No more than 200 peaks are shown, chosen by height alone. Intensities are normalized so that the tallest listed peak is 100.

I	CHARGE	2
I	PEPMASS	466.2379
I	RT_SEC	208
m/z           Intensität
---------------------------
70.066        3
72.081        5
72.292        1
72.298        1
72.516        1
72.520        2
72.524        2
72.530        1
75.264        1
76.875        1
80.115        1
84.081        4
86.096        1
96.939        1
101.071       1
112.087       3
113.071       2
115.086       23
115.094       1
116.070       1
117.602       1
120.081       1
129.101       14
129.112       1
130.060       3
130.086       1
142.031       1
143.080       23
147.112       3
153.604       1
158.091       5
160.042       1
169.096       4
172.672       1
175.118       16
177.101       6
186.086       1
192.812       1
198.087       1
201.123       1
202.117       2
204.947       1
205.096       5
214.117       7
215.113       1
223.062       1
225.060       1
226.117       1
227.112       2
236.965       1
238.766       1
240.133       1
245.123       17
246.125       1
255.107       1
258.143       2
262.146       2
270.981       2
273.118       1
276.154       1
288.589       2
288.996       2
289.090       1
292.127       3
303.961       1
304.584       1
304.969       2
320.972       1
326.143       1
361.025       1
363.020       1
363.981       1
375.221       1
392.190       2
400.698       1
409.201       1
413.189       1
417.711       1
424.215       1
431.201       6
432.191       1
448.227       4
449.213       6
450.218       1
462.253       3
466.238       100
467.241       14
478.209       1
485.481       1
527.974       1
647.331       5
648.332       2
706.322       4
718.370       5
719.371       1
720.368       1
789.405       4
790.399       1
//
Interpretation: AAAAGQSVEK
Confidence: probable
Alternatives: none found
Mods: none
Molecular formula: C38H66N12O15
Calculated monoisotopic mass: 930.4771 Da
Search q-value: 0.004
Organism: Nitrospira moscoviensis
Order not fixed by the main ion series: G5-Q6
Fragment ions: 143.08 is b2, 115.09 is a2, 129.10 is y1-H2O, 214.12 is b3, 72.08 is V immonium, 647.33 is y6, 718.37 is y7, 84.08 is K-NH3 immonium, 789.41 is y8, 462.25 is y4, 147.11 is y1, 648.33 is y6 M+1, 258.14 is y2-H2O, 130.09 is y1-NH3, 276.15 is y2, 719.37 is y7 M+1, 101.07 is Q immonium, 255.11 is int GQS-H2O, 375.22 is y3, 273.12 is int GQS

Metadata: Material from Nitrospira moscoviensis was analysed. Recorded for this sample: run type: fraction series; strain: M-1; genome: NZ_CP011801.1; material: cells; medium: NOB mineral salts medium with nitrite; setting: membrane bioreactor, steady state; extract: soluble protein fraction, high pH reversed-phase fractionated; fraction: high pH fraction 1. Cleavage enzyme: trypsin. Mass spectrometer used: Q Exactive.